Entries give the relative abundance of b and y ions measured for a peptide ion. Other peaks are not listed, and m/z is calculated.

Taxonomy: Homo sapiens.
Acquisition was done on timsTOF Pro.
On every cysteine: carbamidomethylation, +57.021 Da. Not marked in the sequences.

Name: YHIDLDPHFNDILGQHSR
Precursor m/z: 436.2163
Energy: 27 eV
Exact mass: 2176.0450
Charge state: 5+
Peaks
301.130 -> 64 = b2
399.210 -> 100 = y3
414.214 -> 82 = b3
529.241 -> 43 = b4
584.290 -> 71 = y5
697.374 -> 56 = y6
END

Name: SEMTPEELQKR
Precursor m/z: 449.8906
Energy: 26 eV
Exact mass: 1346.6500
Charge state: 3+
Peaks
348.122 -> 68 = b3
431.272 -> 52 = y3
450.251 -> 100 = y7++
500.775 -> 68 = y8++
544.357 -> 78 = y4
630.816 -> 56 = y10++
673.399 -> 74 = y5
802.442 -> 68 = y6
899.495 -> 34 = y7
END

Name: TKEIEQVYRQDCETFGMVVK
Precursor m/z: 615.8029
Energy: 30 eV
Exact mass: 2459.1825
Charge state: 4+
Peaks
340.694 -> 50 = y6++
359.193 -> 75 = b3
472.277 -> 62 = b4
533.312 -> 67 = y5
601.319 -> 33 = b5
680.380 -> 48 = y6
695.852 -> 70 = b11++
775.867 -> 74 = b12++
781.428 -> 59 = y7
816.879 -> 100 = y13++
828.446 -> 27 = b7
866.413 -> 48 = y14++
890.912 -> 75 = b14++
910.470 -> 53 = y8
END

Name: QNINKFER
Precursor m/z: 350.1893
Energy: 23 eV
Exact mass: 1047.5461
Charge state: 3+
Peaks
290.166 -> 78 = y4++
356.193 -> 41 = b3
403.730 -> 100 = y6++
451.230 -> 42 = y3
470.236 -> 96 = b4
579.325 -> 73 = y4
693.368 -> 67 = y5
806.452 -> 60 = y6
END

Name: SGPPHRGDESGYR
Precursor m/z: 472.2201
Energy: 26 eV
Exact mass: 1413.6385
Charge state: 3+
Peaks
395.204 -> 39 = y3
482.236 -> 49 = y4
538.747 -> 70 = y9++
539.239 -> 100 = b11++
587.273 -> 70 = y10++
611.278 -> 49 = y5
635.800 -> 89 = y11++
783.327 -> 22 = y7
END

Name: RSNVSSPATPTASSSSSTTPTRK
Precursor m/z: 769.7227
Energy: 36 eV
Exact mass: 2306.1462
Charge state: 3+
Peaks
450.730 -> 83 = b9++
457.252 -> 52 = b4
501.314 -> 94 = y4
526.273 -> 89 = y10++
549.781 -> 100 = b11++
602.362 -> 24 = y5
631.316 -> 44 = b6
703.410 -> 49 = y6
704.357 -> 63 = y14++
790.442 -> 52 = y7
799.406 -> 38 = b8
877.474 -> 8 = y8
900.453 -> 67 = b9
964.506 -> 26 = y9
1138.570 -> 34 = y11
END

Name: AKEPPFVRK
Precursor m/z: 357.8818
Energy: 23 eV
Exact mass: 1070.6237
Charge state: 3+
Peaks
303.214 -> 65 = y2
323.705 -> 65 = y5++
402.282 -> 44 = y3
426.235 -> 100 = b4
523.287 -> 28 = b5
549.351 -> 15 = y4
646.404 -> 46 = y5
743.456 -> 26 = y6
END

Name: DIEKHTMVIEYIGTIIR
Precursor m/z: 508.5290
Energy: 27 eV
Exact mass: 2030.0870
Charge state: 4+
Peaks
358.161 -> 37 = b3
401.287 -> 28 = y3
482.777 -> 10 = y8++
486.256 -> 21 = b4
502.335 -> 33 = y4
559.356 -> 100 = y5
672.440 -> 37 = y6
724.362 -> 20 = b6
835.504 -> 21 = y7
954.471 -> 33 = b8
1196.598 -> 28 = b10
END

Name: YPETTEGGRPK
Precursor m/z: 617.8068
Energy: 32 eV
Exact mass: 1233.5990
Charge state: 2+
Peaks
491.214 -> 100 = b4
514.310 -> 41 = y5
592.261 -> 30 = b5
643.352 -> 49 = y6
744.400 -> 55 = y7
845.448 -> 43 = y8
END

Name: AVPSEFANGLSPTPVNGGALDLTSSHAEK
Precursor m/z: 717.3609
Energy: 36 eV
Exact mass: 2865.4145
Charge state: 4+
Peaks
347.193 -> 53 = y3
484.251 -> 87 = y4
700.344 -> 91 = y14++
702.346 -> 61 = b7
759.363 -> 66 = y7
798.405 -> 100 = y16++
848.929 -> 64 = y17++
940.971 -> 73 = y19++
1228.617 -> 65 = y12
1399.681 -> 25 = y14
END